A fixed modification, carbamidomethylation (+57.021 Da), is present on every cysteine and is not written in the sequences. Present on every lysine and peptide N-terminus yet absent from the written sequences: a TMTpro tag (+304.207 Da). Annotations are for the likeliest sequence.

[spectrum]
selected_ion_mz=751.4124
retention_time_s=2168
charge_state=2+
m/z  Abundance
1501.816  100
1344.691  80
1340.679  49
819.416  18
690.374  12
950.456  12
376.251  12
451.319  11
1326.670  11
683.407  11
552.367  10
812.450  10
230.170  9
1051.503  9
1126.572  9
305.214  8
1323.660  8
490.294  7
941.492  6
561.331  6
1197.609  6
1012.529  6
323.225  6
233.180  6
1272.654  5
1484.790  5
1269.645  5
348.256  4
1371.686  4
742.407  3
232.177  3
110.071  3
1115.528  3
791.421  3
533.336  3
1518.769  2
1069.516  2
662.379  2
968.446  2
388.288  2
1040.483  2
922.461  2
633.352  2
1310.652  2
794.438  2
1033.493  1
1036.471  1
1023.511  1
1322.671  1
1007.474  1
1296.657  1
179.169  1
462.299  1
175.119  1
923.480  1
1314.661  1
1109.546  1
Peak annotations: 451.319 y1 | 552.367 y2 | 683.407 y3 | 812.450 y4 | 941.492 y5 | 1012.529 y6 | 1126.572 y7 | 376.251 b1 | 490.294 b2 | 561.331 b3 | 690.374 b4 | 819.416 b5 | 950.456 b6 | 1051.503 b7 | 794.438 y4-H2O | 923.480 y5-H2O | 1109.546 y7-NH3 | 1033.493 b7-H2O | 348.256 a1 | 462.299 a2 | 533.336 a3 | 662.379 a4 | 791.421 a5 | 922.461 a6 | 1023.511 a7 | 742.407 prec-H2O++ | 1501.816 prec | 305.214 intact tag
Candidate: ANAEEMTK [near certain]
Modifications: only the fixed ones; Monoisotopic mass: 1500.8103 Da; Error: -0.1 ppm; Backbone bonds with an ion: 7 of 7; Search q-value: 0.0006; Observed mass: 1500.810 Da; Residues the ladder does not order: none

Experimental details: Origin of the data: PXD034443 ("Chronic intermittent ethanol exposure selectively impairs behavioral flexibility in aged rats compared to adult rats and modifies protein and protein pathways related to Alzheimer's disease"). Sample from Rattus norvegicus. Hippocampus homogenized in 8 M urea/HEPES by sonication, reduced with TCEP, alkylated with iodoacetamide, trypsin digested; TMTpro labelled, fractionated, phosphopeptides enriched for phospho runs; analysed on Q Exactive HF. The sample: material: hippocampus; time: aged (70 weeks old at start); tmt mix: ethanol gavage and water gavage rats; fraction: 19. Digestion enzyme: trypsin. MS/MS acquired on Q Exactive HF.